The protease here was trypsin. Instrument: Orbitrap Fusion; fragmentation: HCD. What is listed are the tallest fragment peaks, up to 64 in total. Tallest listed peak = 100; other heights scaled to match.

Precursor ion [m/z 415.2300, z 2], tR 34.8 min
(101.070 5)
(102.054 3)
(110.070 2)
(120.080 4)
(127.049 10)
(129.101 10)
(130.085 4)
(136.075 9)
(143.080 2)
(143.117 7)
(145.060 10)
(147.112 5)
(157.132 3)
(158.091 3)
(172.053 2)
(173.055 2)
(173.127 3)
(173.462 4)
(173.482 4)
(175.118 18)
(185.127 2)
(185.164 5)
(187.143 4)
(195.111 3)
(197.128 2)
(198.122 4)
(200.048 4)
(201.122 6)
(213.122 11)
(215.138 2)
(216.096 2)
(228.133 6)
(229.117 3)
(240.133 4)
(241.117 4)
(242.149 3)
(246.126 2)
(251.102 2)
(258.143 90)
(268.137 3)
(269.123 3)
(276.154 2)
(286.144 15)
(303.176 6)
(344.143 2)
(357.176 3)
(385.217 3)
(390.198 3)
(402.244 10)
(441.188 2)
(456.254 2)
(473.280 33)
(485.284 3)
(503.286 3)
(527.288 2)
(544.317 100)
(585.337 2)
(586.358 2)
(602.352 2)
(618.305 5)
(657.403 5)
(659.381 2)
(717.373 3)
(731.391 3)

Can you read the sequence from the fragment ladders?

Precursor: m/z 415.2300; charge: 2+; neutral mass: 828.445 Da.

We read the y series from the C-terminus, starting from water plus a proton (19.018):
y1 175.118: +156.100 = R
y2 303.176: +128.058 = Q
y3 402.244: +99.068 = V
y4 473.280: +71.036 = A
y5 544.317: +71.037 = A
y6 657.403: +113.086 = L/I
How far from the last y ion to MH+? 172.05 = D with the terminal +57.02

With a proton (1.007) as the starting point, the b ladder from the N-terminus reads:
b1 173.055: +172.048 = D with the terminal +57.02
b3 357.176: +184.121 = tentatively A + L/I, order unknown

The matched sequence, (+57.02)-DLAAVQR, has a theoretical mass of 828.445 Da. Telling L from I takes more than these masses.

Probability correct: 85%
Not ruled out: D(+57.02)LAAVQR (5%)
Fragment annotation (first sequence): 544.317 y5, 258.143 a2, 473.280 y4, 175.118 y1, 402.244 y3, 145.060 a1, 303.176 y2, 228.133 internal VQ, 101.070 immonium Q, 657.403 y6, 242.149 internal AAV, 385.217 y3-17, 357.176 b3, 157.132 internal LA-28, 158.091 y1-17, 173.055 b1, 185.127 internal LA, 456.254 y4-17, 143.080 internal AA